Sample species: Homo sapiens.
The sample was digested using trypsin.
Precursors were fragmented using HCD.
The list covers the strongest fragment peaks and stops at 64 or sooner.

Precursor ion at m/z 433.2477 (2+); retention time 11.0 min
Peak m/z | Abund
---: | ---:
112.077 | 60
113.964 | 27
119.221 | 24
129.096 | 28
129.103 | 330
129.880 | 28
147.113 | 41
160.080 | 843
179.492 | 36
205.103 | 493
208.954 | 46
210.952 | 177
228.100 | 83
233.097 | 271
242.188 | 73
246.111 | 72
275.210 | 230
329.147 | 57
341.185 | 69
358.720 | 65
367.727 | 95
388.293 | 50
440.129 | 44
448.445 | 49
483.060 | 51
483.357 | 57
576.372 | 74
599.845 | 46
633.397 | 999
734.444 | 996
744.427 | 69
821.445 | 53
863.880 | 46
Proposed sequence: MTGSTLKK [99%]
Mods: none | Molecular formula: C36H68N10O12S | Calculated mass: 864.4739 Da | Backbone bonds with an ion: 6 of 7 | Source protein: Collagen alpha-1(IX) chain (COL9A1, P20849) | Measured neutral mass: 864.481 Da | Residues the ladder does not order: S4-T5
Fragment annotation: 633.397 y6; 734.444 y7; 205.103 a2; 129.103 y1-H2O; 233.097 b2; 275.210 y2; 367.727 y7 2+; 228.100 int(TGS-H2O); 576.372 y5; 242.188 int(LK); 246.111 int(TGS); 358.720 y7-H2O 2+; 388.293 y3; 147.113 y1